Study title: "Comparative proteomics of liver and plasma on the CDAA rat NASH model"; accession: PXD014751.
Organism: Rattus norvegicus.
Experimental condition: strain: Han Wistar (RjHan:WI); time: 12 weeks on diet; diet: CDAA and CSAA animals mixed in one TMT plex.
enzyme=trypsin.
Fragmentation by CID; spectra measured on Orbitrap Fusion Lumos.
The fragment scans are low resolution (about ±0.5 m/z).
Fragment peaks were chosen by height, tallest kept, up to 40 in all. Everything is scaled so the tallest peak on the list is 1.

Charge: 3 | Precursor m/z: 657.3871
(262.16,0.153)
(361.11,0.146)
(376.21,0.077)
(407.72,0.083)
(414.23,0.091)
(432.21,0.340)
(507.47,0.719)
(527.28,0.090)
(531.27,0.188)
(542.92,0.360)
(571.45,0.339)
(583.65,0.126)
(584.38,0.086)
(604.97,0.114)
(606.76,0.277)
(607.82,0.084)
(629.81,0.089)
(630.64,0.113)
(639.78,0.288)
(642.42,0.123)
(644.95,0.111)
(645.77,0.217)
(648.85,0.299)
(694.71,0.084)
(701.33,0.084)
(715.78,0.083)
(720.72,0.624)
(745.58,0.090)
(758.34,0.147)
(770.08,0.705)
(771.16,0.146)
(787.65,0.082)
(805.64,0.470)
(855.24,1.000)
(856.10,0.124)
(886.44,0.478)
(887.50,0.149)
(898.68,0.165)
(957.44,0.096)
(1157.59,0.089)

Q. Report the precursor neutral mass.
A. The value is 1969.139 Da, the product of (m/z − 1.00728) and 3.

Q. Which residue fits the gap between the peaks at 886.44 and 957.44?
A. The interval measures 71.00 and matches alanine (A), residue mass 71.04.

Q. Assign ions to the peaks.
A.
mz,ion
262.16,y(2)
361.11,y(3)
432.21,y(4)
531.27,y(5)
758.34,y(7)
886.44,y(9)
957.44,y(10)
701.33,b(5)
507.47,b(8) 2+
542.92,b(9) 2+
571.45,b(10) 2+
606.76,b(11) 2+
720.72,b(13) 2+
770.08,b(14) 2+
805.64,b(15) 2+
855.24,b(16) 2+
898.68,b(17) 2+
414.23,y(4)-H2O
887.50,y(9) isotope

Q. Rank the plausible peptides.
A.
#1 [TMT6plex]-STVLALQAAGAQVVAVSR [99%]

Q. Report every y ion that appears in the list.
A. y2, y3, y4, y5, y7, y9 and y10.

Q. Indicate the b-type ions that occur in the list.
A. b5, b8, b9, b10, b11, b13, b14, b15, b16 and b17.